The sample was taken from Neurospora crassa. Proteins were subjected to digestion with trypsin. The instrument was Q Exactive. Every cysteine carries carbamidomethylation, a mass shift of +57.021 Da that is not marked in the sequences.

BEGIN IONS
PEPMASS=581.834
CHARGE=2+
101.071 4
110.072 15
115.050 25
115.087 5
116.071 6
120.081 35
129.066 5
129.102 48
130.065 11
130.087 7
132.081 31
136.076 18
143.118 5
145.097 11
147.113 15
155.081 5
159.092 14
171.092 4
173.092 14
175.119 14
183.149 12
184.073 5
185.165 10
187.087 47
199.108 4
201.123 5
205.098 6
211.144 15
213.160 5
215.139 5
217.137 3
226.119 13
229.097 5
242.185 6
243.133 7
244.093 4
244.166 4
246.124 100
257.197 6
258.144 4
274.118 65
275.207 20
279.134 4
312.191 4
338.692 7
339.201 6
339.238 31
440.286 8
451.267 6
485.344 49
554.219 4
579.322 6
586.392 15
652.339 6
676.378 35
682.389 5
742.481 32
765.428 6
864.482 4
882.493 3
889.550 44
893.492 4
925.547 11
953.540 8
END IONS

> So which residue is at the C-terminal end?
Lysine, K.

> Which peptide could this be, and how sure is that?
SWFGVTPLKK
ID confidence: 99%

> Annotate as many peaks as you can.
immonium F = 120.081 | y1-H2O = 129.102 | y1-NH3 = 130.087 | y1 = 147.113 | immonium W = 159.092 | int(PL-CO) = 183.149 | int(TP) = 199.108 | int(VT) = 201.123 | int(FG) = 205.098 | int(PL) = 211.144 | int(LK) = 242.185 | a2 = 246.124 | y2-H2O = 257.197 | int(GVT) = 258.144 | b2 = 274.118 | y2 = 275.207 | int(TPL) = 312.191 | int(PLK) = 339.238 | int(TPLK) = 440.286 | y4 = 485.344 | y5 = 586.392 | y7 = 742.481 | y8 = 889.550

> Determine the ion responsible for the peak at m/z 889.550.
The ion at m/z 889.550 is y8, corresponding to the last 8 residues (FGVTPLKK), charge 1+.